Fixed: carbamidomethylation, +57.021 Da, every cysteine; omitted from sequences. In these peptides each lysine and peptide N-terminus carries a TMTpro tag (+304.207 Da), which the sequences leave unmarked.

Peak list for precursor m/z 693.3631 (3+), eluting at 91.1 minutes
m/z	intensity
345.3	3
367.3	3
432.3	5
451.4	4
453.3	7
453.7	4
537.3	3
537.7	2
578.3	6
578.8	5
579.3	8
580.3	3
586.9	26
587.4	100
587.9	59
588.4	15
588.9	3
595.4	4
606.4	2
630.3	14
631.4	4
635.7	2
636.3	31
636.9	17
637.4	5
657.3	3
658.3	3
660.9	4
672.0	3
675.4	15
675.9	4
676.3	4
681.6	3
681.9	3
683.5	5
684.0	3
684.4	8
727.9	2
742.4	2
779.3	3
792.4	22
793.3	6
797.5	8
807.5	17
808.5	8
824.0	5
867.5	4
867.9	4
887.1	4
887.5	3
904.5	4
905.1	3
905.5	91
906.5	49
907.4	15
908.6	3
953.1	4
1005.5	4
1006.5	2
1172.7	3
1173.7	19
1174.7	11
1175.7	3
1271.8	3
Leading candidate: GDEEGIPAVVIDM(+15.99)SGLR
ID confidence: 99%
Precursor mass error: -0.5 ppm
Matched intensity: 39%
Cleavages seen: 9 of 16
Observed mass: 2077.067 Da
Assignments: 905.5 b(6); 636.3 b(10)^2; 586.9 b(9)^2; 792.4 b(5); 1173.7 y(11); 807.5 y(7); 1174.7 y(11) M+1; 808.5 y(7) M+1; 579.3 y(5); 793.3 b(5) M+1; 824.0 b(13)^2; 432.3 y(4); 867.5 b(14)^2; 1005.5 y(9); 1271.8 b(10); 580.3 y(5) M+1; 1172.7 b(9); 345.3 y(3); 606.4 b(3); 1006.5 y(9) M+1

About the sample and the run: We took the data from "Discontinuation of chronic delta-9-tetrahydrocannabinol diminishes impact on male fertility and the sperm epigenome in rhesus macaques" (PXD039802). The analysed material came from Macaca mulatta. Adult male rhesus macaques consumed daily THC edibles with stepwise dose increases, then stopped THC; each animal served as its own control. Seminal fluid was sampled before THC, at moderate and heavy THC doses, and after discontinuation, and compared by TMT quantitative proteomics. Conditions of this sample: run type: fraction series; material: seminal fluid; mixed conditions: pre-THC, moderate THC, heavy THC and post-discontinuation samples plus pooled reference. The protein sample was treated with trypsin for digestion. Instrument for these spectra: Orbitrap Fusion. Expect fragment mass errors of up to 0.5 m/z.